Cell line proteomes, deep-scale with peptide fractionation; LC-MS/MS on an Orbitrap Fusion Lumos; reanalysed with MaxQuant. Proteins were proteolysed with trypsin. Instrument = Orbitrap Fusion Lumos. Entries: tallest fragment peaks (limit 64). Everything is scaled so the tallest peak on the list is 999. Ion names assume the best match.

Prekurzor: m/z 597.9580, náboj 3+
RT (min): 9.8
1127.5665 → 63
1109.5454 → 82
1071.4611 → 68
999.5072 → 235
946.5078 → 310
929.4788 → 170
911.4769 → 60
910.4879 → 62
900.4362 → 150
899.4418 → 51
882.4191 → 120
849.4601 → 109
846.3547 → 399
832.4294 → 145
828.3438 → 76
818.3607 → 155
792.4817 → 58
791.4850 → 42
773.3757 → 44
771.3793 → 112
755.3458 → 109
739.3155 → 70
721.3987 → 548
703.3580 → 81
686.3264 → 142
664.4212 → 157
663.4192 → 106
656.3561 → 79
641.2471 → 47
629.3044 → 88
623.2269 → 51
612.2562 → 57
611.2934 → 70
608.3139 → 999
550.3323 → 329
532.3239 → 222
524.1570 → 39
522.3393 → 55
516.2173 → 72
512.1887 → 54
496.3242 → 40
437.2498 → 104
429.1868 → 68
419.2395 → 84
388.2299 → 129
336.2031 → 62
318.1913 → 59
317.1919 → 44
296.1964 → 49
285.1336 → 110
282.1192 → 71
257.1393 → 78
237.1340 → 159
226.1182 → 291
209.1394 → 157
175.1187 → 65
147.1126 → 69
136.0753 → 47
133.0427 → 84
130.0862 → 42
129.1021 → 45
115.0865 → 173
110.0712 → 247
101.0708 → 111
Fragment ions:
- y1, 175.1187
- y3, 317.1919
- y4, 388.2299
- y6, 608.3139
- y7, 721.3987
- y8, 849.4601
- y9, 946.5078
- b3, 282.1192
- b4, 429.1868
- b5, 516.2173
- b6, 629.3044
- b7, 686.3264
- b8, 846.3547
- b10, 1071.4611
- y8-NH3, 832.4294
- y9-NH3, 929.4788
- b6-H2O, 611.2934
- b8-H2O, 828.3438
- a8, 818.3607
- internal-PQ, 226.1182
- internal-HF-CO, 257.1393
- internal-HF, 285.1336
- imm. Q, 101.0708
- imm. H, 110.0712
- imm. C(cam), 133.0427
- imm. Y, 136.0753
Interpretation: GSHFSLGC[Carbamidomethyl]PQLGYAAAR
ID confidence: high, 99%
Alternative assignments: -
Mods: carbamidomethylation on C8; Formula: C78H118N24O23S; Error: -0.0 ppm; Bonds covered: 12 of 16; Order not fixed by the main ion series: G1-H3, G12-Y13